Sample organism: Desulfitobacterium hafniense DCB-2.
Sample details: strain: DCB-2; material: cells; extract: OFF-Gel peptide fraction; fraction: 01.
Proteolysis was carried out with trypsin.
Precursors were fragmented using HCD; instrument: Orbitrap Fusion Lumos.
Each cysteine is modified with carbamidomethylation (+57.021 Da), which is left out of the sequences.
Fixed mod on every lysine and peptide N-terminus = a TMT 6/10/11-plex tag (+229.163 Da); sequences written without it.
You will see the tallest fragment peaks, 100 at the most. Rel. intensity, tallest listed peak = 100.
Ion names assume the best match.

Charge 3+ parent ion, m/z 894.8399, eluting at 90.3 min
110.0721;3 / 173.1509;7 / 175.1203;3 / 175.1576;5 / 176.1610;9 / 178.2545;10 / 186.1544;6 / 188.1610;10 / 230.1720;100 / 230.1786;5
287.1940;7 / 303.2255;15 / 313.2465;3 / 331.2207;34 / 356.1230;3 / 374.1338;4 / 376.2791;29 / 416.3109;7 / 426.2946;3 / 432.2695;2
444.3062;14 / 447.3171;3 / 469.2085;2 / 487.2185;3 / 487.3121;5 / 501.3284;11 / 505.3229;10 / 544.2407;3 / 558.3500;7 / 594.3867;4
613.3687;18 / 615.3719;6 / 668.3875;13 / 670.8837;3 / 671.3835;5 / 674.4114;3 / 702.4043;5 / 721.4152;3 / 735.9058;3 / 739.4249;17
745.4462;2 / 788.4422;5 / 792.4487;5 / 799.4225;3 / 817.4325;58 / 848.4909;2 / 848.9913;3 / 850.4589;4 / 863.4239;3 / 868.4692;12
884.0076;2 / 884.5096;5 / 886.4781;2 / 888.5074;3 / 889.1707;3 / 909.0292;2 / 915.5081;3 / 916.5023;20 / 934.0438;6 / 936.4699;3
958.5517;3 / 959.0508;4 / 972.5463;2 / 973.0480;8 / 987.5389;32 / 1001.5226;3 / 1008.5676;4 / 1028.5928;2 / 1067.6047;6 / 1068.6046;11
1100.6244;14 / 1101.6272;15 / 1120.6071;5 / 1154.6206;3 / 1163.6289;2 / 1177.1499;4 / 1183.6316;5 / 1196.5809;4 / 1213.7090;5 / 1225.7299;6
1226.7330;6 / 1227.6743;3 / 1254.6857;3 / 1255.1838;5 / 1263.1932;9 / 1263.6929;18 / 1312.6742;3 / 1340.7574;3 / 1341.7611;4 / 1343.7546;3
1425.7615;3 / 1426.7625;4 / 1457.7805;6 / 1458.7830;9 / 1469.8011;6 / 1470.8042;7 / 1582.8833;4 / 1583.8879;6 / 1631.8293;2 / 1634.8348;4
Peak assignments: 376.2791 = y_1; 505.3229 = y_2; 668.3875 = y_3; 739.4249 = y_4; 868.4692 = y_5; 1225.7299 = y_6; 613.3687 = y_6 2+; 1340.7574 = y_7; 670.8837 = y_7 2+; 1469.8011 = y_8; 1582.8833 = y_9; 848.4909 = y_10 2+; 884.0076 = y_11 2+; 331.2207 = b_1; 444.3062 = b_2; 501.3284 = b_3; 558.3500 = b_4; 615.3719 = b_5; 702.4043 = b_6; 817.4325 = b_7; 916.5023 = b_8; 987.5389 = b_9; 1100.6244 = b_10; 1213.7090 = b_11; 1457.7805 = b_13; 972.5463 = b_15 2+; 487.3121 = y_2-H2O; 721.4152 = y_4-H2O; 850.4589 = y_5-H2O; 426.2946 = b_2-H2O; 799.4225 = b_7-H2O; 303.2255 = a_1; 416.3109 = a_2; 674.4114 = a_6; 888.5074 = a_8; 889.1707 = precursor-NH3 3+; 1341.7611 = precursor 2+; 230.1720 = whole tag; 671.3835 = y_7 2+ iso1; 848.9913 = y_10 2+ iso1; 884.5096 = y_11 2+ iso1; 1101.6272 = b_10 iso1; 1226.7330 = y_6 iso1; 1458.7830 = b_13 iso1; 1470.8042 = y_8 iso1; 1583.8879 = y_9 iso1
Ranked matches:
1) TLGGGSDVAIIEDKEAYEK (0.99)
Modifications: only the fixed ones | Molecular formula: C110[13C]12H199N24[15N]3O39 | Mass error: +9.2 ppm | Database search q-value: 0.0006 | Protein match: FAD linked oxidase domain protein (Dhaf_4383, B8FVI6) | Location: 281-299 | Cleavage: one end was not made by the enzyme